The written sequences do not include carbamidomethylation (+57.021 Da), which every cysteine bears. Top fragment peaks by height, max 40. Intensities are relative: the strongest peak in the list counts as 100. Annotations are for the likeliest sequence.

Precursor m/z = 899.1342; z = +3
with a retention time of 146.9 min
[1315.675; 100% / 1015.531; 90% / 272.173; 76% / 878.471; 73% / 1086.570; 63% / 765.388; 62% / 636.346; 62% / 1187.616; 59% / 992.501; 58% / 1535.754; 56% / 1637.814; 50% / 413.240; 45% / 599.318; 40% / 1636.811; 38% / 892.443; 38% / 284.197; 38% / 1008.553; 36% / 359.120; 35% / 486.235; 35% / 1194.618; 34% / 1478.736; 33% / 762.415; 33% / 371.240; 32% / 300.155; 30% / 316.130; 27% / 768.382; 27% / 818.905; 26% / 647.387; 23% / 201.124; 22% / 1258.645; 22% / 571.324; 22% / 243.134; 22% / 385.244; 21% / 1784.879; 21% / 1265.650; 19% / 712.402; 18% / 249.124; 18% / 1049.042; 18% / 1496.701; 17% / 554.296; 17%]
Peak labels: 636.346 = y6, 765.388 = y7 +E, 878.471 = y8 +L, 1015.531 = y9 +H, 1086.570 = y10 +A, 1187.616 = y11 +T, 1258.645 = y12 +A, 1315.675 = y13 +G, 1478.736 = y14 +Y, 1535.754 = y15 +G, 768.382 = y15^2, 1636.811 = y16 +T, 818.905 = y16^2, 892.443 = y17^2 +F, 992.501 = y19^2 +SL, 1049.042 = y20^2 +L, 284.197 = b3 +IGL, 413.240 = b4 +E, 599.318 = b5 +W, 712.402 = b6 +L, 385.244 = a4, 571.324 = a5, 201.124 = int(LS), 243.134 = int(LE), 249.124 = int(FT), 300.155 = int(GLE), 316.130 = int(EW), 486.235 = int(GLEW), 1637.814 = y16 iso1
Candidate peptides:
* IGLEWLSLFTGYGATAHLESGGFIR, 99%
PTMs: none | Monoisotopic mass: 2694.3806 Da | Precursor error: +0.1 ppm | Intensity explained: 78% | Backbone bonds with an ion: 16 of 24 | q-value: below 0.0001 | Protein match: Choline dehydrogenase (chdh, A0A8P4KQV1) | Residues: 394-418 | Neutral mass: 2694.381 Da

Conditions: Sample organism: Dicentrarchus labrax. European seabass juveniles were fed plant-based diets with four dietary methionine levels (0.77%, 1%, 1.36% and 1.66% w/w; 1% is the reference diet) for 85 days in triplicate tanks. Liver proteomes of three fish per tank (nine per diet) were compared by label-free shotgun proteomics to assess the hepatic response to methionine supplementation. Conditions of this sample: material: liver; time: 85 days of feeding. Proteins were subjected to digestion with trypsin. The peptides were measured on Q Exactive.